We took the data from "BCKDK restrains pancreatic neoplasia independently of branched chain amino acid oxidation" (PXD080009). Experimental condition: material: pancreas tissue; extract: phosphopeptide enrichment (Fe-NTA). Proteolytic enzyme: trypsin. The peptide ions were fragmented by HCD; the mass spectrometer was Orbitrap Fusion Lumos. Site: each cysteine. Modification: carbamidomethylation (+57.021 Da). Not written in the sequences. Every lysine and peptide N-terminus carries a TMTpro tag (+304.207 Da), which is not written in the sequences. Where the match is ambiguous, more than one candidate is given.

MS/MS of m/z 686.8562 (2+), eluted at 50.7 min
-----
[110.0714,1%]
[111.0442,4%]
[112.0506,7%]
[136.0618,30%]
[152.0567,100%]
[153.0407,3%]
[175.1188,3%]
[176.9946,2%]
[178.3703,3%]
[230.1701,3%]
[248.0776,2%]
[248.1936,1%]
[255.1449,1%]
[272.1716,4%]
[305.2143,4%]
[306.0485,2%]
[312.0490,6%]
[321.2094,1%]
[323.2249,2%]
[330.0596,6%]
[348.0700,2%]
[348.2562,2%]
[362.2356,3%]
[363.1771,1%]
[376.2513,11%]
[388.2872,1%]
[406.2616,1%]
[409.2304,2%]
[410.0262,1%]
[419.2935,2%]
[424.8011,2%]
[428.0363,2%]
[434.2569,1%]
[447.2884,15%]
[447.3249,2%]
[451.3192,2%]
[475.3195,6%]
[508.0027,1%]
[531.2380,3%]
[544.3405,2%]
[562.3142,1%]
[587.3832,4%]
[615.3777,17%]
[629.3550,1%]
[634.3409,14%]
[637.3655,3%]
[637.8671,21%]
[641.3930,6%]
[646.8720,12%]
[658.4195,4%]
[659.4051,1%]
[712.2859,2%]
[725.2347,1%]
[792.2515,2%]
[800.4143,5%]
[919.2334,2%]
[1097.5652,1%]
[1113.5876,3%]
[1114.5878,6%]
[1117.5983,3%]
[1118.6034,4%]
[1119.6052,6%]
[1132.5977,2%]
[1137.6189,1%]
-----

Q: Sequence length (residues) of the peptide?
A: 10 residues in total.

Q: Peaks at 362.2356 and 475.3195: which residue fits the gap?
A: The separation is 113.0839, consistent with leucine or isoleucine (L/I) at residue mass 113.0841.

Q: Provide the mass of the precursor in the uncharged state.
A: M = (m/z − 1.00728) × 2 = 1371.698 Da.

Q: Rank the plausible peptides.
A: GLPS(ph)PGAHPR
Probability correct: 99%

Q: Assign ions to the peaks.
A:
ion	m/z
Imm-H	110.0714
y1	175.1188
y2-NH3	255.1449
y2	272.1716
tag ion	305.2143
b1	362.2356
y3	409.2304
a2	447.3249
b2	475.3195
y6	634.3409
prec-H3PO4^2	637.8671
b4-H3PO4	641.3930
y8-H3PO4	800.4143